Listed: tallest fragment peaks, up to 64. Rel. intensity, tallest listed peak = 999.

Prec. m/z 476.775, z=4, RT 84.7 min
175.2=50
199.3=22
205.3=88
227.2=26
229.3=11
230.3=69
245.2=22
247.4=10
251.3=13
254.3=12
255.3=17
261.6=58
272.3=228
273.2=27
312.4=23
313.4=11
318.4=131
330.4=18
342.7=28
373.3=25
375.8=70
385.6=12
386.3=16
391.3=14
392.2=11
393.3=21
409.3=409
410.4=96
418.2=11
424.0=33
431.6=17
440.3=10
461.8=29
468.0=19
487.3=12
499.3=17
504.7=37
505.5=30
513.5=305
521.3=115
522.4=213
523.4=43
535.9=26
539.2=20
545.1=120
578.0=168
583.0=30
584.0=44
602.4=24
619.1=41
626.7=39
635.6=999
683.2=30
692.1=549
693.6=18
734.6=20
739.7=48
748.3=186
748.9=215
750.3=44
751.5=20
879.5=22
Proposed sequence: (+229.16)-YQFK(+229.16)EDLLHPR
ID confidence: almost certain, 99%
Could also be: none found
Matched intensity: 76%
Bonds covered: 10 of 10
Protein's organism: Paratrimastix pyriformis
Stretches of unproven order: none
What each peak is:
ion	m/z
y1	175.2
y3^2	205.3
y2	272.3
y5^2	318.4
y6^2	375.8
b1	393.3
y3	409.3
y3 isotope	410.4
b4^2	513.5
b2	521.3
y4	522.4
y4 isotope	523.4
b9^3	545.1
b5^2	578.0
y8^2	619.1
b6^2 or y5	635.6
b7^2	692.1
b8^2	748.9
y7	879.5

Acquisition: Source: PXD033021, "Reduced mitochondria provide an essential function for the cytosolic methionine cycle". Species: Paratrimastix pyriformis. The sample: material: cells; tmt channels: differential centrifugation subcellular fractions (LOPIT). Proteolysis: trypsin. The mass spectrometer used was Orbitrap Fusion, with CID as the fragmentation method. Fragment masses are of low resolution, good to about 0.5 m/z.